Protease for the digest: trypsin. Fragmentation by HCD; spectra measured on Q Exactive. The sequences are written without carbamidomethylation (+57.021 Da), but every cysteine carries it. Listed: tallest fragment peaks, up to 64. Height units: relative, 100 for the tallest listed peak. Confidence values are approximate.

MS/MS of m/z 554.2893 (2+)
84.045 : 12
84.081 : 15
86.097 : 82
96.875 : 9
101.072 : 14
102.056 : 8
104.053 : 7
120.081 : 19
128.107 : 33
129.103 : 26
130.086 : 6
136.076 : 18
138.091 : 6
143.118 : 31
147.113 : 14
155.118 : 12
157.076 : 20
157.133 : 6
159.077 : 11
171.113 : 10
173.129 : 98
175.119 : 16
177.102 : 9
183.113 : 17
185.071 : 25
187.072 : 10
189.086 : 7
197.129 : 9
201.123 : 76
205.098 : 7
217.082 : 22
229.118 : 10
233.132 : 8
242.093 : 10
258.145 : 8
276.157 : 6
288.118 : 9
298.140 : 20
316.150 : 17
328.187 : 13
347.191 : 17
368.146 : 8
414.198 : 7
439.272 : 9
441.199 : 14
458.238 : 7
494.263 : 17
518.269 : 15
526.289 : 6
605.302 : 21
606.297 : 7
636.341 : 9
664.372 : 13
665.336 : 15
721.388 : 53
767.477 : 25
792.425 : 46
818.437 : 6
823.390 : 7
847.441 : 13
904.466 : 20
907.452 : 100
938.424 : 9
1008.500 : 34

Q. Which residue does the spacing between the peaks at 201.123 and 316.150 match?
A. The gap amounts to 115.027; the matching residue is aspartate (D) at residue mass 115.027.

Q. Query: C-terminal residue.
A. Lysine, symbol K.

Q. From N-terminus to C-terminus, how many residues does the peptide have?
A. Length: 11 residues.

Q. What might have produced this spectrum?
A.
1. VTDAGGLFAEK	confident

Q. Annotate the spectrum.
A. 907.452 -> y9, 173.129 -> a2, 86.097 -> Imm-L/I, 201.123 -> b2, 721.388 -> y7, 792.425 -> y8, 1008.500 -> y10, 143.118 -> int. GL-CO, 129.103 -> y1-H2O, 217.082 -> int. TD, 298.140 -> b3-H2O, 120.081 -> Imm-F, 183.113 -> b2-H2O, 494.263 -> y4, 316.150 -> b3, 347.191 -> y3, 84.081 -> Imm-K-NH3, 147.113 -> y1, 664.372 -> y6, 84.045 -> Imm-E-H2O, 159.077 -> int. DA-CO, 171.113 -> int. GL, 187.072 -> int. DA, 288.118 -> int. TDA, 258.145 -> y2-H2O, 102.056 -> Imm-E, 189.086 -> int. TD-CO, 276.157 -> y2, 130.086 -> y1-NH3

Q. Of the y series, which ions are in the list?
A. y1, y2, y3, y4, y6, y7, y8, y9 and y10.

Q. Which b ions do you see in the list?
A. b2 and b3.

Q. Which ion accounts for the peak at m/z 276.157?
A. The signal at m/z 276.157 is annotated y2: the last 2 residues (EK), charge 1+.

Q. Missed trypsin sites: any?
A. No site was missed.